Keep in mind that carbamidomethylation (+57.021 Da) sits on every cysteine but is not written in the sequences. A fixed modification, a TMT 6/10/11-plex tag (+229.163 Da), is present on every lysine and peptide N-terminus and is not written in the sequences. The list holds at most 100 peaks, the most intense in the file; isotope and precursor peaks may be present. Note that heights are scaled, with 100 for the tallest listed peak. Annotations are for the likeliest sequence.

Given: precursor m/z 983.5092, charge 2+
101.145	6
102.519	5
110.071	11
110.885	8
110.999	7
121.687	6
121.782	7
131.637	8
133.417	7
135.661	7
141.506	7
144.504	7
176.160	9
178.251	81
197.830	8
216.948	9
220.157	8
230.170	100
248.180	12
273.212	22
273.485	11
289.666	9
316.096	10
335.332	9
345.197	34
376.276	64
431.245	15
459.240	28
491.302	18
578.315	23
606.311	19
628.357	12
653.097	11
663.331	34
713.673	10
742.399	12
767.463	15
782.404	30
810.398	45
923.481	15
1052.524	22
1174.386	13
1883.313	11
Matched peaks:
y1 +K 376.28
y2 +D 491.30
y3 +H 628.36
y4 +N 742.40
b1 +D 345.20
b2 +N 459.24
b3 +F 606.31
b4 +G 663.33
b5 +F 810.40
b6 +I 923.48
b7 +E 1052.52
a2 431.25
a3 578.32
a5 782.40
imm(H) 110.07
intact tag 230.17
Possible sequences:
#1 DNFGFIETANHDK, probability 99%
Modified residues: only the fixed ones; Molecular formula: C82[13C]8H134N20[15N]2O27; From protein: Cold shock domain-containing protein E1 (CSDE1, O75534); Position in protein: 528-540; Neutral mass: 1965.004 Da; Order taken from the database: T8-A9

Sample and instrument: The biological material was derived from Homo sapiens. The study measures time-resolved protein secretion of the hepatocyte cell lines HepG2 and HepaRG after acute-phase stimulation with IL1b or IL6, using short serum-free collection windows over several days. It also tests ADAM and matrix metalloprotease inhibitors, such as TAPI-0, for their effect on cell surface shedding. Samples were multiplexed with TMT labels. Peptides were generated by digestion with trypsin. MS instrument: Q Exactive.